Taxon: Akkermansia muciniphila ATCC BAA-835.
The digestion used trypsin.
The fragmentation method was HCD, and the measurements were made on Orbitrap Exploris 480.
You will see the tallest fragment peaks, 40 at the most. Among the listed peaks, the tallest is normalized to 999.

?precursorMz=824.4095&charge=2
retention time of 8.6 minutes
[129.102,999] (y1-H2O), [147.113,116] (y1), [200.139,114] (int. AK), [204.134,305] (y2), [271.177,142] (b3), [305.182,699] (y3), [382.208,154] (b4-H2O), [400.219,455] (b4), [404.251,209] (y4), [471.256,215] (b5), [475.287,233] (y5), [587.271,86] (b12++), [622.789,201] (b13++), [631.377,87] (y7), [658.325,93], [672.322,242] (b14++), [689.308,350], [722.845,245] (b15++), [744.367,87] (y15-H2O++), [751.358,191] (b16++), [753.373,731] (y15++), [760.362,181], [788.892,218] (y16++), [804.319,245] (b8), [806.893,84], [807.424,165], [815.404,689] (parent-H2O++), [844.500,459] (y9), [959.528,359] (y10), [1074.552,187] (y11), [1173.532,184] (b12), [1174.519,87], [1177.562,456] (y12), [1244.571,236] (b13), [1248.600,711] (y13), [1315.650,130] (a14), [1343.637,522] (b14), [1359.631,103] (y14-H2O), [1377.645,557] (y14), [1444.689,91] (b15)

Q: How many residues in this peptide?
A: The peptide has 17 residues.

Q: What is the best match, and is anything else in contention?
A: AAKEACDDGRGVAVTGK
Conf.: 0.99

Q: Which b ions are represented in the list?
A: b3, b4, b5, b8, b12, b13, b14, b15 and b16.

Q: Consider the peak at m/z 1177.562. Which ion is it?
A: Peak m/z 1177.562 -> y12: the last 12 residues (CDDGRGVAVTGK), charge 1+.

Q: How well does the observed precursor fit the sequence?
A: Compared with the calculated m/z (824.4096), the error amounts to -0.1 ppm.